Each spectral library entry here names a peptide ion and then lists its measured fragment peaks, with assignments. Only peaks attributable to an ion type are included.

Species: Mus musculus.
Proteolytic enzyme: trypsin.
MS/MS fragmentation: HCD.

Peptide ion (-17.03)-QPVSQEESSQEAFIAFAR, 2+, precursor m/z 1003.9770
175.119 / 31% "y1"
216.097 / 33% "int SQ"
246.155 / 32% "y2"
280.165 / 36% "a3"
345.140 / 19% "int SQE"
377.180 / 15% "b4-H2O"
393.223 / 53% "y3"
395.190 / 16% "b4"
464.260 / 100% "y4"
505.239 / 31% "b5-H2O"
523.249 / 28% "b5"
577.345 / 50% "y5"
652.292 / 50% "b6"
724.414 / 44% "y6"
781.331 / 19% "b7"
795.450 / 43% "y7"
924.492 / 41% "y8"
1052.552 / 30% "y9"
1139.582 / 51% "y10"
1212.506 / 17% "b11"
1226.615 / 88% "y11"
1355.656 / 68% "y12"
1484.698 / 63% "y13"
How sure: almost certain, 99%